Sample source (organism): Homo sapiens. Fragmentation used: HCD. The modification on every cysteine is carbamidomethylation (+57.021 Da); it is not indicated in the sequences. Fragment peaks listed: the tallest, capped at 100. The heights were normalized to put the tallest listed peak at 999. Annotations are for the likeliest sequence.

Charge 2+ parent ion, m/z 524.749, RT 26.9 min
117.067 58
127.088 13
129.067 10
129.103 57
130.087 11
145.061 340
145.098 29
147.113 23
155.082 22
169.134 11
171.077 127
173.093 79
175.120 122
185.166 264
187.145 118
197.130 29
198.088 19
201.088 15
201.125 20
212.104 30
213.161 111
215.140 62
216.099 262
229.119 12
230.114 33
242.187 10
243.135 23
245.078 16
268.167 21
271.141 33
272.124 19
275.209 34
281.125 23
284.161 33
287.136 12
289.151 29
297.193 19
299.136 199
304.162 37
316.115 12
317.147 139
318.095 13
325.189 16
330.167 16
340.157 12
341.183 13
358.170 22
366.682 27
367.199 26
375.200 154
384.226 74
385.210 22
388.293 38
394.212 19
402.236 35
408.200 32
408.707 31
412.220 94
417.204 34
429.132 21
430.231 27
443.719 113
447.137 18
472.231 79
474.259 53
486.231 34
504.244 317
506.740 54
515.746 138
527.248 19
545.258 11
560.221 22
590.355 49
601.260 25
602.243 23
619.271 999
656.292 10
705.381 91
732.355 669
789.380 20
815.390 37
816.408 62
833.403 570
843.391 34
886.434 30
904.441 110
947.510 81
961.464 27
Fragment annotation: 175.120 [y1] | 304.162 [y2] | 375.200 [y3] | 504.244 [y4] | 619.271 [y5] | 732.355 [y6] | 366.682 [y6++] | 833.403 [y7] | 417.204 [y7++] | 904.441 [y8] | 961.464 [y9] | 145.061 [b2] | 216.099 [b3] | 317.147 [b4] | 430.231 [b5] | 545.258 [b6] | 287.136 [y2-NH3] | 358.170 [y3-NH3] | 486.231 [y4-H2O] | 601.260 [y5-H2O] | 602.243 [y5-NH3] | 815.390 [y7-H2O] | 408.200 [y7-H2O++] | 886.434 [y8-H2O] | 443.719 [y8-H2O++] | 472.231 [y9-H2O++] | 198.088 [b3-H2O] | 299.136 [b4-H2O] | 412.220 [b5-H2O] | 527.248 [b6-H2O] | 656.292 [b7-H2O] | 117.067 [a2] | 289.151 [a4] | 402.236 [a5] | 515.746 [p-H2O++] | 129.067 [internal GA] | 145.098 [internal AT-CO] | 155.082 [internal AT-H2O] | 173.093 [internal AT] | 187.145 [internal TL-CO] | 197.130 [internal TL-H2O] | 201.088 [internal EA] | 201.125 [internal LD-CO] | 212.104 [internal GAT-H2O] | 215.140 [internal TL] | 229.119 [internal LD] | 230.114 [internal GAT] | 245.078 [internal DE] | 316.115 [internal DEA] | 330.167 [internal TLD]
Ranked matches:
- SGATLDEAER [near certain]
Chemical formula: C41H69N13O19 | Matched intensity: 77% | Bonds covered: 9 of 9 | From protein: Parathyroid hormone/parathyroid hormone-related peptide receptor (PTH1R, Q03431) | Protein positions: 246-255 | Measured neutral mass: 1047.483 Da | Order taken from the database: none